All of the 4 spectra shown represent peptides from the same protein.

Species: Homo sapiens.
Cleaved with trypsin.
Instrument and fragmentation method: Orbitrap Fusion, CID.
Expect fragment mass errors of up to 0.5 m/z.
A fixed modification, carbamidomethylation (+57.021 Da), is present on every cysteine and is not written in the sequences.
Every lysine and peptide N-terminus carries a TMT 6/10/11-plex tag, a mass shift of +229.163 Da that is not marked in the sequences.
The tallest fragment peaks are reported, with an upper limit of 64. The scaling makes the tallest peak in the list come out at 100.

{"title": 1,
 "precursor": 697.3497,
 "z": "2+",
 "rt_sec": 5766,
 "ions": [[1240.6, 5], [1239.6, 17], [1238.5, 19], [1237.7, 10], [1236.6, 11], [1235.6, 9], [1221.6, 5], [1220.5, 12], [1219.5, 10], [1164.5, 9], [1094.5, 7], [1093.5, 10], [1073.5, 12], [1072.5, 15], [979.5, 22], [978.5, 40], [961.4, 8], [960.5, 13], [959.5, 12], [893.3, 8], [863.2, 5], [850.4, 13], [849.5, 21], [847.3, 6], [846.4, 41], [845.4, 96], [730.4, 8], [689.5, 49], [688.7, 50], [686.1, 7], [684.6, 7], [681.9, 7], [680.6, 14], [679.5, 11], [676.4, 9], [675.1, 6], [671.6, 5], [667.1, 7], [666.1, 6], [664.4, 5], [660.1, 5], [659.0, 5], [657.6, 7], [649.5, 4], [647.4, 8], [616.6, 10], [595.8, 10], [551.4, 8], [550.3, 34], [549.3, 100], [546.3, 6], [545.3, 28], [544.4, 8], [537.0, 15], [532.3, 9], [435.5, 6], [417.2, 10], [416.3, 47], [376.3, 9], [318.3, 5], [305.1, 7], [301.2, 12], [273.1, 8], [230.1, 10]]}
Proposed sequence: ADEANDNLFR [confident]
Ion assignments:
* 549.3 = y4
* 845.4 = b6
* 688.7 = precursor-H2O²⁺
* 416.3 = b2
* 846.4 = b6+i
* 978.5 = y8
* 550.3 = y4+i
* 545.3 = b3
* 979.5 = y8+i
* 849.5 = y7
* 1072.5 = b8
* 960.5 = y8-H2O
* 850.4 = y7+i
* 959.5 = b7
* 1073.5 = b8+i
* 301.2 = b1
* 417.2 = b2+i
* 1219.5 = b9
* 1093.5 = y9
* 532.3 = y4-NH3
* 730.4 = b5
* 273.1 = a1
* 647.4 = y5-NH3
* 1094.5 = y9+i
* 305.1 = y2-NH3
* 546.3 = b3+i
* 435.5 = y3
* 664.4 = y5

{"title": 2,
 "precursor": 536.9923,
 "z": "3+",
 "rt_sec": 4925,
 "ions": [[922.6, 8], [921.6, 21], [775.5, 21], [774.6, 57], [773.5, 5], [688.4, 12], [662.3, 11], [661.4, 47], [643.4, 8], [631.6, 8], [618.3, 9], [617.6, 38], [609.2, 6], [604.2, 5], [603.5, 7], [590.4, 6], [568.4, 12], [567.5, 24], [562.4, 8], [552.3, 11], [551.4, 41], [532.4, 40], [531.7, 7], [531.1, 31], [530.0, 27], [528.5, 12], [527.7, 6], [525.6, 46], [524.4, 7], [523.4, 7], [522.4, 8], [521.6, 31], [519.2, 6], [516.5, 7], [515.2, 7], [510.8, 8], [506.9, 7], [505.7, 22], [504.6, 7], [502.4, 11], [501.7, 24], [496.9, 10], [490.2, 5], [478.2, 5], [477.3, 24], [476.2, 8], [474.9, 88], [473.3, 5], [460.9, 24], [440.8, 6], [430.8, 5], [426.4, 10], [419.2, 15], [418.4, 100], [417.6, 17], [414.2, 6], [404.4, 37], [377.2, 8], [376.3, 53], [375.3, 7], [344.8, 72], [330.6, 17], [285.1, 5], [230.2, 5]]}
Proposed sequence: AIHHFIEGVK [confident]
Ion assignments:
* 418.4 = b5²⁺
* 474.9 = b6²⁺
* 344.8 = b4²⁺
* 774.6 = y5
* 376.3 = y1
* 661.4 = y4
* 551.4 = b3
* 532.4 = y3
* 617.6 = b9²⁺
* 531.1 = precursor-H2O³⁺
* 530.0 = y7²⁺
* 921.6 = y6
* 775.5 = y5+i
* 688.4 = b4
* 662.3 = y4+i
* 552.3 = b3+i
* 377.2 = y1+i
* 922.6 = y6+i
* 643.4 = y4-H2O
* 414.2 = b2

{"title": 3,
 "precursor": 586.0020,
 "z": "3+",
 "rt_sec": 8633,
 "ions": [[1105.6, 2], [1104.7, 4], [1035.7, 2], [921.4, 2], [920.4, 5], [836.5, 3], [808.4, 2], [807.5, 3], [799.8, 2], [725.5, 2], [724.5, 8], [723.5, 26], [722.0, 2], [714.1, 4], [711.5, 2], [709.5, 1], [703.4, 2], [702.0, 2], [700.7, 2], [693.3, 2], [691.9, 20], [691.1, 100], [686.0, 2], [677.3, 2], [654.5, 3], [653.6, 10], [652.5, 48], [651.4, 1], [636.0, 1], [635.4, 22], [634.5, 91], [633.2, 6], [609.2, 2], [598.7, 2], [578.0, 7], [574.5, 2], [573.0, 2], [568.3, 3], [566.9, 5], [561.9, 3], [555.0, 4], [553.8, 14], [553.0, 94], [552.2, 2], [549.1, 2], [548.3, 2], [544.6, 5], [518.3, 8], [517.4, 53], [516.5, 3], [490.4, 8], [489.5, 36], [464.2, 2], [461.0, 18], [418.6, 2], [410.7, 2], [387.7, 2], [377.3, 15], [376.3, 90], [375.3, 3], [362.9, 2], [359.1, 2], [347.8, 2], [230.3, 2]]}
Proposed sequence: ATMCNLLAYLK [confident]
Ion assignments:
* 691.1 = b10²⁺
* 553.0 = b8²⁺
* 634.5 = b9²⁺ or y3-H2O
* 376.3 = y1
* 517.4 = b7²⁺
* 652.5 = y3
* 489.5 = y2
* 723.5 = y4
* 461.0 = b6²⁺
* 377.3 = y1+i
* 653.6 = y3+i
* 490.4 = y2+i
* 724.5 = y4+i
* 920.4 = b6
* 1104.7 = b8
* 836.5 = y5
* 807.5 = b5
* 1105.6 = b8+i
* 921.4 = b6+i

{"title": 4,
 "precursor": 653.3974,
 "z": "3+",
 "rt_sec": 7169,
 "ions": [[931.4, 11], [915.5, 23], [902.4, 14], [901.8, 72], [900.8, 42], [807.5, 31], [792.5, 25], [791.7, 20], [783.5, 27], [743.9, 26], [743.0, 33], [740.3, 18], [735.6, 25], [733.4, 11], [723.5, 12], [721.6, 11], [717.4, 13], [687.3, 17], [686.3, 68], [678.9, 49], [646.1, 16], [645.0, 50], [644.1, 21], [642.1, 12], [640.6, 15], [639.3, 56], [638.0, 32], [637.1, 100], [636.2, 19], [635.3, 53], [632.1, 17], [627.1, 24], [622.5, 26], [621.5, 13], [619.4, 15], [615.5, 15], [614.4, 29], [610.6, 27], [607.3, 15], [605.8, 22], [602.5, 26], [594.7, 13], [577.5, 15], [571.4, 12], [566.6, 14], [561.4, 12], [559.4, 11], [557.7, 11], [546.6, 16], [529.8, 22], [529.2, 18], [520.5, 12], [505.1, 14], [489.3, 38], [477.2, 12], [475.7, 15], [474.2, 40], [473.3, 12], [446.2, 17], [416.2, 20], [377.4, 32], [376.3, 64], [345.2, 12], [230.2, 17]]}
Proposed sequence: DEPDKAIELLK [confident]
Ion assignments:
* 637.1 = y7²⁺
* 686.3 = b4
* 376.3 = y1
* 678.9 = b8²⁺
* 474.2 = b2
* 489.3 = y2
* 743.0 = y9²⁺
* 807.5 = y10²⁺
* 614.4 = b7²⁺
* 602.5 = y3
* 735.6 = b9²⁺
* 915.5 = y6
* 446.2 = a2
* 687.3 = b4+i
* 345.2 = b1
* 557.7 = b6²⁺

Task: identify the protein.
Interferon-induced protein with tetratricopeptide repeats 2 (IFIT2, P09913).

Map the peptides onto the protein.
ATMCNLLAYLK (51-61), DEPDKAIELLK (261-271), ADEANDNLFR (326-335), AIHHFIEGVK (391-400).

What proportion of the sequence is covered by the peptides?
Of the 472 residues in the protein, the peptides cover 42, or 9%.